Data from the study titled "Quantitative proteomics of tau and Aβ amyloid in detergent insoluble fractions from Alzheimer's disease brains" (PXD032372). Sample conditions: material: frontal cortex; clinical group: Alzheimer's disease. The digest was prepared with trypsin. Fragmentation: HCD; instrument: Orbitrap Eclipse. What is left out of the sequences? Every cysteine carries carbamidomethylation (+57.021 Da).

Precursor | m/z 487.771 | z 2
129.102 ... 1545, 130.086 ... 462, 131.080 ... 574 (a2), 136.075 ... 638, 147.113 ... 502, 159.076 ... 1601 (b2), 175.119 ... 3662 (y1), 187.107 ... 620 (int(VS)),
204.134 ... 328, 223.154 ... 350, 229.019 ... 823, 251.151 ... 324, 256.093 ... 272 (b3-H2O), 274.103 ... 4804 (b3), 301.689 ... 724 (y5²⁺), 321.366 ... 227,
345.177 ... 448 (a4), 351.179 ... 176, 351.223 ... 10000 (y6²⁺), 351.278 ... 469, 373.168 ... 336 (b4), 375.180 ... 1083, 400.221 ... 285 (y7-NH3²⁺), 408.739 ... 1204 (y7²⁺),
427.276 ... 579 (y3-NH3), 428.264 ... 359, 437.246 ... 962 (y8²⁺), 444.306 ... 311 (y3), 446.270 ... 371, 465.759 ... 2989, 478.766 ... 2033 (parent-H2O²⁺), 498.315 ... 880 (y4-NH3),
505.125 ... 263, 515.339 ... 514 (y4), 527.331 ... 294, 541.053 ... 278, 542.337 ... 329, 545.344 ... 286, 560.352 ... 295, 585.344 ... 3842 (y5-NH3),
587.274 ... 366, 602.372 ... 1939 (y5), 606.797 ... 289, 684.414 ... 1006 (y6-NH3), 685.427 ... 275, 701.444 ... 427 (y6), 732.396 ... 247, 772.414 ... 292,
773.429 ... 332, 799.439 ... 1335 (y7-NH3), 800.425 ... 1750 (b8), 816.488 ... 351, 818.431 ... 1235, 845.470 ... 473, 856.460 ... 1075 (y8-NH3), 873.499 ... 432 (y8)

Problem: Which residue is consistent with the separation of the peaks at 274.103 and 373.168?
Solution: For a gap of 99.065, the match is valine (V), with residue mass 99.068.

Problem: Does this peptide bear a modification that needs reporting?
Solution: No, none.

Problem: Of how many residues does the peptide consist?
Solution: Residue count: 9.

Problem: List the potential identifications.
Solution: TGDVSALRR
Confidence: secure, 99%

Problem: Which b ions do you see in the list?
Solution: b2, b3, b4 and b8.